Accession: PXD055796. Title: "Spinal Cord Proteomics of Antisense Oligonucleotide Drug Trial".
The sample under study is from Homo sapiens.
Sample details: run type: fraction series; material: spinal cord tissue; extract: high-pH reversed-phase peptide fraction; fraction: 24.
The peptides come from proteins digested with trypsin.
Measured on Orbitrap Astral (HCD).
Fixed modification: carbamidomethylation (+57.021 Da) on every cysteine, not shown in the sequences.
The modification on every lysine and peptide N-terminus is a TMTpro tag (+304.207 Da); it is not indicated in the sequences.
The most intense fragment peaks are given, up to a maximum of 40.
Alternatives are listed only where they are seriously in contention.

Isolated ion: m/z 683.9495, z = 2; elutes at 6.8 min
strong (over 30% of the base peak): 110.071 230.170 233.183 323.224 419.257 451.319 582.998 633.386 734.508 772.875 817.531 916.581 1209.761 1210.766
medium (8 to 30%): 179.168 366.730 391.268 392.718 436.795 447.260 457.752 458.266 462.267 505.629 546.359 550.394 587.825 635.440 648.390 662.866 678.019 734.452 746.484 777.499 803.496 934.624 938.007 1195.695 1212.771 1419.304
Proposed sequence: QLSLAVK
Estimated confidence: 98%
PTMs: only the fixed ones
Intensity explained: 27%
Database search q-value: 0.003
Source protein: Zinc finger MYND domain-containing protein 11 (ZMYND11, Q15326)
Protein positions: 55-61
Organism: Homo sapiens
Observed mass: 1365.884 Da
Residues whose order the peaks leave open: none
Peaks accounted for:
m/z 451.319: y1
m/z 550.394: y2
m/z 734.508: y4
m/z 934.624: y6
m/z 546.359: b2
m/z 633.386: b3
m/z 746.484: b4
m/z 916.581: b6